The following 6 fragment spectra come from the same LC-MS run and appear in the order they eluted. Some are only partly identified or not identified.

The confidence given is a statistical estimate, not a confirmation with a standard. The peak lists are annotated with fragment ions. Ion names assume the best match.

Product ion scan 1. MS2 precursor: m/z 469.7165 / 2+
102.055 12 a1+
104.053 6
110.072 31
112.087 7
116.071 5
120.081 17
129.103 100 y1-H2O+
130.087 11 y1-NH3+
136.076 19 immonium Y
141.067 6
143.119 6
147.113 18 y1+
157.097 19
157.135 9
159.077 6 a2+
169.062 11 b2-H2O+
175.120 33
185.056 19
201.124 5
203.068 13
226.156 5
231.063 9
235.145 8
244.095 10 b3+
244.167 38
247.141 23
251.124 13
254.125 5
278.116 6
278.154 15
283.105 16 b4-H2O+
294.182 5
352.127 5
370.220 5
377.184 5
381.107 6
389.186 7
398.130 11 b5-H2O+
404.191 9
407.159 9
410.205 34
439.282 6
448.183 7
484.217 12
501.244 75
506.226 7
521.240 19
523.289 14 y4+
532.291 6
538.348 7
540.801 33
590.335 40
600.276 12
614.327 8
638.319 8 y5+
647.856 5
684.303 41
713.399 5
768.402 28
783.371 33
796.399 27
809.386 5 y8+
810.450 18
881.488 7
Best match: EGGGN(deam)NVYK (confidence 85%); alternatively something unlisted (confidence 15%)
Calculated monoisotopic mass: 937.4141 Da
Error: +4.6 ppm
Explained intensity: 24%
Bonds covered: 5 of 8
Taxon: Saccharomyces cerevisiae

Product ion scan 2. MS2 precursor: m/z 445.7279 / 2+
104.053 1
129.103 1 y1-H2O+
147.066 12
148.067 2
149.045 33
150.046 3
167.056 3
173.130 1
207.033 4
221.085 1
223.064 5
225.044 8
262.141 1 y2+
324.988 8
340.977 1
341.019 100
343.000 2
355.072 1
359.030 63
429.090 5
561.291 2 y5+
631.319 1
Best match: ESIAN(deam)LDK (confidence 50%); alternatively something unlisted (confidence 50%)

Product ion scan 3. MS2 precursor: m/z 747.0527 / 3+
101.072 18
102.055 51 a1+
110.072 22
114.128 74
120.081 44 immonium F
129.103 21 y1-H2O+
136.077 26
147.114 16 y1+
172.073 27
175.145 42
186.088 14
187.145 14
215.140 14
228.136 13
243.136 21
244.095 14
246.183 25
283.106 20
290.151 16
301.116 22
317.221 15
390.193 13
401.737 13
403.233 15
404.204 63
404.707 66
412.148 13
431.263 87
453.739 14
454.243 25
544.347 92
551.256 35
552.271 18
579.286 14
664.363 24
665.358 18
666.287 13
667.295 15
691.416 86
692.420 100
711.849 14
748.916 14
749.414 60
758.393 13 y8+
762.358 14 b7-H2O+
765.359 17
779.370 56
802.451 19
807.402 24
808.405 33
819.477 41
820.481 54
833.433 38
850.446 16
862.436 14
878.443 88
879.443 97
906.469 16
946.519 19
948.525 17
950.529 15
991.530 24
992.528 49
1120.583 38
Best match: Q(deam)FTTAMVTVMEKLGLAPEGSK (confidence 30%); alternatively VLEDKYGATKVISESQNNDK as its M+1 isotope (confidence 10%); alternatively something unlisted (confidence 60%)

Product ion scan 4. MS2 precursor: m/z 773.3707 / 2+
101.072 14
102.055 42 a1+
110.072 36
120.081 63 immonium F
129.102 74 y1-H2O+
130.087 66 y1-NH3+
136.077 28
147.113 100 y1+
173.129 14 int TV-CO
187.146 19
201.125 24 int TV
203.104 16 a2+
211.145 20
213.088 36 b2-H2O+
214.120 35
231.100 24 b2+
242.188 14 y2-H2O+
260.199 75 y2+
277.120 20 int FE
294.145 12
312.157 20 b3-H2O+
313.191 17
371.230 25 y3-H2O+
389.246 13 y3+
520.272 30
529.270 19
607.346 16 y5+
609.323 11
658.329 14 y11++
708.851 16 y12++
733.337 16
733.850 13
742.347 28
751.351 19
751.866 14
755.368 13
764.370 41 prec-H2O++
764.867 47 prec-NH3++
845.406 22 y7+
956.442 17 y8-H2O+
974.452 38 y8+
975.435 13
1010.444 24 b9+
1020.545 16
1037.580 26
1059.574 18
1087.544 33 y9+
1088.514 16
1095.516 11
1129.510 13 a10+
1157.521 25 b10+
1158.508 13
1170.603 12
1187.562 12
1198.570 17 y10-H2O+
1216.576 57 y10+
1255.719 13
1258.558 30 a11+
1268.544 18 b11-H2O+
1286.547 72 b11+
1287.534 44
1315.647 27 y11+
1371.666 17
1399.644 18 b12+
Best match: ETVELESEAFELK, carrying a sodium ion in place of a proton (+21.982 Da) at an undetermined site (confidence 90%)
Taxon: Saccharomyces cerevisiae

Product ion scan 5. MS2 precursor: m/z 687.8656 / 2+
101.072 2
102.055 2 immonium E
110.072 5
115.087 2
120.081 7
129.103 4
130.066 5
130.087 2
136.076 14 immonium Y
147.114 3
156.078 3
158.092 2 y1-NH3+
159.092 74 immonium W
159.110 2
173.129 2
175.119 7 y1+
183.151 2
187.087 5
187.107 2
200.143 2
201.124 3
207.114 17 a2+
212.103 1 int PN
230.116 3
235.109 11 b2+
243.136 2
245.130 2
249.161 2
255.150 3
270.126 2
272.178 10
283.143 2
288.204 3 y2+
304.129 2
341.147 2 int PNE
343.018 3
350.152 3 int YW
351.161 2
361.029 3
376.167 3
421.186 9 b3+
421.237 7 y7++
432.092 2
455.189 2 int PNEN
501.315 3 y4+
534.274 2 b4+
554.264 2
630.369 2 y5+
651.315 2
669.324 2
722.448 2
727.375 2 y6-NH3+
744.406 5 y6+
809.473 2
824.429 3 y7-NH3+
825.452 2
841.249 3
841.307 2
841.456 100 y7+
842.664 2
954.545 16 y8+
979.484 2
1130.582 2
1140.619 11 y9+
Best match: AYWLPNENVIR (confidence 99%)
Calculated monoisotopic mass: 1373.7092 Da
Error: +5.4 ppm
Explained intensity: 73%
Bonds covered: 8 of 10
Taxon: Saccharomyces cerevisiae

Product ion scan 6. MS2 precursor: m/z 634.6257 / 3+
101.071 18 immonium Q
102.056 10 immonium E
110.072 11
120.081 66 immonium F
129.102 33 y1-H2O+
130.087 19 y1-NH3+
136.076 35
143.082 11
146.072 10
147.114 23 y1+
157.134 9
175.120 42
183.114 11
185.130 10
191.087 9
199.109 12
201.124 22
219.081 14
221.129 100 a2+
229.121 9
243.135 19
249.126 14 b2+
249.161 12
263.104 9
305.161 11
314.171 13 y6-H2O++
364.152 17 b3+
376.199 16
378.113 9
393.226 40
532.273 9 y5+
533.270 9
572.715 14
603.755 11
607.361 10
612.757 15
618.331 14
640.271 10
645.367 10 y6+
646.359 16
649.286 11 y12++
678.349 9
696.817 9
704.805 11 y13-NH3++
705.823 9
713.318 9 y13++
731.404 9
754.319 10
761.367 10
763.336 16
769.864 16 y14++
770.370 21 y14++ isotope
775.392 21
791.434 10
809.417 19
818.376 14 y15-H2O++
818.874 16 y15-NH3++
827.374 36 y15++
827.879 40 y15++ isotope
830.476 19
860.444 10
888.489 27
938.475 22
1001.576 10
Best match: TFDLQSDANNILAQGEK with a calcium ion in place of two protons (+37.947 Da); the site is not settled (confidence 40%); alternatively something unlisted (confidence 60%)

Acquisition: Species: Saccharomyces cerevisiae. The study screens AMPylated (and phosphorylated) proteins in yeast mitochondria from wild-type cells and cells lacking the SelO-family AMPylase Fmp40. Percoll-purified mitochondria from both strains were analysed label-free, alongside Trx3-myc pull-downs from both backgrounds. A role for Atp16 serine 29 modification in ATP synthase coupling was then tested with point mutants. Percoll-gradient purified mitochondria from YPGlyA-grown cells, guanidine lysis, acetone precipitation, tryptic digestion; Evosep One with Orbitrap Exploris 480, DDA positive mode; searches include phosphoadenosine (HKSTY) and phosphorylation variable modifications. Enzyme used for proteolysis: trypsin. Ions fragmented via HCD.